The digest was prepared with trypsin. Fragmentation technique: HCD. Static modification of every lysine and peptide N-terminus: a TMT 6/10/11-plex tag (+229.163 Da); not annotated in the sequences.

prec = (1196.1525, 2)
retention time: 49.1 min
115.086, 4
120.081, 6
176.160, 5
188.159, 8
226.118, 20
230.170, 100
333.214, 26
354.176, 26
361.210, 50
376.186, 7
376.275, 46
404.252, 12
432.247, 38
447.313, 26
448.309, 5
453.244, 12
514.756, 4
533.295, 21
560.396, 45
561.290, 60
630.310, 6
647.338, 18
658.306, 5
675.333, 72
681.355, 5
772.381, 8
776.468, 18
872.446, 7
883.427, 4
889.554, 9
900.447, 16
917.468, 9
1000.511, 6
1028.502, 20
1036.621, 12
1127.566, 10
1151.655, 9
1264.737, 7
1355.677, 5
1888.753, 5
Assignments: 376.275 y1 +K; 447.313 y2 +A; 560.396 y3 +L; 776.468 y5 +TD; 889.554 y6 +L; 1036.621 y7 +F; 1151.655 y8 +D; 1264.737 y9 +I; 361.210 b1 +M; 432.247 b2 +A; 561.290 b3 +E; 675.333 b4 +N; 772.381 b5 +P; 900.447 b6 +Q; 1028.502 b7 +Q; 1127.566 b8 +V; 1355.677 b10 +ID; 658.306 b4-NH3; 883.427 b6-NH3; 333.214 a1; 404.252 a2; 533.295 a3; 647.338 a4; 872.446 a6; 1000.511 a7; 226.118 internal-PQ; 354.176 internal-PQQ; 376.186 internal-IDF; 453.244 internal-PQQV; 681.355 internal-PQQVID; 120.081 F immonium; 230.170 tag ion
Match: MAENPQQVIDFLTDLAK (strong, 90%)
Mods: only the fixed ones; Bond coverage: 15 of 16; Residues whose order the peaks leave open: T13-D14